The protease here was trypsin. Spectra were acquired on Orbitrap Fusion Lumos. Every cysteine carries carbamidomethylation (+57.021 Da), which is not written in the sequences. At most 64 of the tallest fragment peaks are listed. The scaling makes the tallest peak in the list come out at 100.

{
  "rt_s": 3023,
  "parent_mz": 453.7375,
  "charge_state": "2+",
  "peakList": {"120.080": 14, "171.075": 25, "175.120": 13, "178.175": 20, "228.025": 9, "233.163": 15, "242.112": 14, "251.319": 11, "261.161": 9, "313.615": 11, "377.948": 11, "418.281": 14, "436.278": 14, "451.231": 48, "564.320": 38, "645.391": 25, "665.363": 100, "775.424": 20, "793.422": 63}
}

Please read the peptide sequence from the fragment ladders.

At charge 2+, a precursor m/z of 453.7375 gives a neutral mass of 905.460 Da.

Here is the y series, read from the C-terminus and starting from water plus a proton (19.018):
y1 175.120: +156.102 = R
y3 451.231: +276.111 = tentatively E + F, order unknown
y4 564.320: +113.089 = L/I
y5 665.363: +101.043 = T
y? 793.422: +128.059 = tentatively Q, or A + G, order unknown
From the last y ion up to MH+: 113.05 = A with the terminal +42.01

b-ion series, N-terminus onward, starting at 1.007 (a proton):
b? 171.075: +170.068 = a gap that this step does not resolve
b? 242.112: +71.037 = A

Between the cleavages of b 171.075 and y 793.422, by the precursor mass: 57.02 = G

The steps fix [+42.0106]-AGATL[276.111 Da]R, where a mass stands for residues that they leave open. Each L may be isoleucine.

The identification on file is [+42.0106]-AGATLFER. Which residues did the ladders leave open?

- FE: calculated 276.111, observed 276.111
Its calculated mass is 905.461 Da, and the precursor gives 905.460.

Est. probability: 99%
Fragment ions: y1 175.120, y3 451.231, y4 564.320, y5 665.363, y7 793.422, b2 171.075, b3 242.112, y7-H2O 775.424, int(LF) 261.161, immonium F 120.080